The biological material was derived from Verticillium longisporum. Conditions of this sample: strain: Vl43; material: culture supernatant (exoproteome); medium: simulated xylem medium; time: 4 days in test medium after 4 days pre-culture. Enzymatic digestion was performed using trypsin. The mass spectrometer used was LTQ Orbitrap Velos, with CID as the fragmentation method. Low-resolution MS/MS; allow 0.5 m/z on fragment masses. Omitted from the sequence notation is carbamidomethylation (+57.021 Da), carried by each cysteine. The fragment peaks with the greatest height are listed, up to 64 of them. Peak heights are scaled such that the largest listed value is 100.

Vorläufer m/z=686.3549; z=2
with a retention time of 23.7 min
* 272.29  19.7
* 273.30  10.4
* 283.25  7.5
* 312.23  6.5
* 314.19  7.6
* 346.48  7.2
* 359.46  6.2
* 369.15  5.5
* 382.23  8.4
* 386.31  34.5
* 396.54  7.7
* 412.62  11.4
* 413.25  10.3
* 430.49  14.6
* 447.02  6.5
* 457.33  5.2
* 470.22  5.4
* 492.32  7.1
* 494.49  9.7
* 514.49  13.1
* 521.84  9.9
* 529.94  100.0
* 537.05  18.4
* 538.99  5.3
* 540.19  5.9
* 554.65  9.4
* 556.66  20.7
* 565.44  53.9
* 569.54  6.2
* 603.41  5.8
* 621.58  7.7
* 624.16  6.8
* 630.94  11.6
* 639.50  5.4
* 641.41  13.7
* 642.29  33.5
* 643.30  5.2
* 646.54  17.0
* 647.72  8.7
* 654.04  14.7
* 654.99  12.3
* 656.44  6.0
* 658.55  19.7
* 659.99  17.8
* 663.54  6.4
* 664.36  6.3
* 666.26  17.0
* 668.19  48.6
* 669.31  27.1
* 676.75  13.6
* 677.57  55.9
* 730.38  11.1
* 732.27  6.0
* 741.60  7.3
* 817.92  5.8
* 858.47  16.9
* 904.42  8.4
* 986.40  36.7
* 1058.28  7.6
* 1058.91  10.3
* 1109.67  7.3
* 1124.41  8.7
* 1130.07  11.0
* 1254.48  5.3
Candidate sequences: {"VE(me)APGYVQQPGGR": "high"}
Backbone bonds with an ion: 7 of 12
Protein match: Peptide hydrolase (HYQ45_015407, A0A8I2Z8S1)
Protein's organism: Verticillium longisporum
Precursor neutral mass: 1370.695 Da
Order not shown by the fragments: V1-E2, P4-G5, P10-R13
Annotated peaks:
* 272.29  19.7 y_3-NH3
* 273.30  10.4 unknown
* 283.25  7.5 unknown
* 312.23  6.5 unknown
* 314.19  7.6 b_3
* 346.48  7.2 unknown
* 359.46  6.2 unknown
* 369.15  5.5 y_4-NH3
* 382.23  8.4 unknown
* 386.31  34.5 y_4
* 396.54  7.7 unknown
* 412.62  11.4 unknown
* 413.25  10.3 unknown
* 430.49  14.6 unknown
* 447.02  6.5 unknown
* 457.33  5.2 unknown
* 470.22  5.4 unknown
* 492.32  7.1 unknown
* 494.49  9.7 unknown
* 514.49  13.1 y_5
* 521.84  9.9 unknown
* 529.94  100.0 y_10^2
* 537.05  18.4 unknown
* 538.99  5.3 unknown
* 540.19  5.9 unknown
* 554.65  9.4 unknown
* 556.66  20.7 unknown
* 565.44  53.9 y_11^2
* 569.54  6.2 unknown
* 603.41  5.8 a_6
* 621.58  7.7 unknown
* 624.16  6.8 unknown
* 630.94  11.6 unknown
* 639.50  5.4 unknown
* 641.41  13.7 unknown
* 642.29  33.5 y_6
* 643.30  5.2 y_6 M+1
* 646.54  17.0 unknown
* 647.72  8.7 unknown
* 654.04  14.7 unknown
* 654.99  12.3 unknown
* 656.44  6.0 unknown
* 658.55  19.7 unknown
* 659.99  17.8 unknown
* 663.54  6.4 unknown
* 664.36  6.3 unknown
* 666.26  17.0 unknown
* 668.19  48.6 unknown
* 669.31  27.1 unknown
* 676.75  13.6 unknown
* 677.57  55.9 parent-H2O^2
* 730.38  11.1 b_7
* 732.27  6.0 unknown
* 741.60  7.3 y_7
* 817.92  5.8 unknown
* 858.47  16.9 b_8
* 904.42  8.4 y_8
* 986.40  36.7 b_9
* 1058.28  7.6 unknown
* 1058.91  10.3 unknown
* 1109.67  7.3 unknown
* 1124.41  8.7 unknown
* 1130.07  11.0 unknown
* 1254.48  5.3 y_12-H2O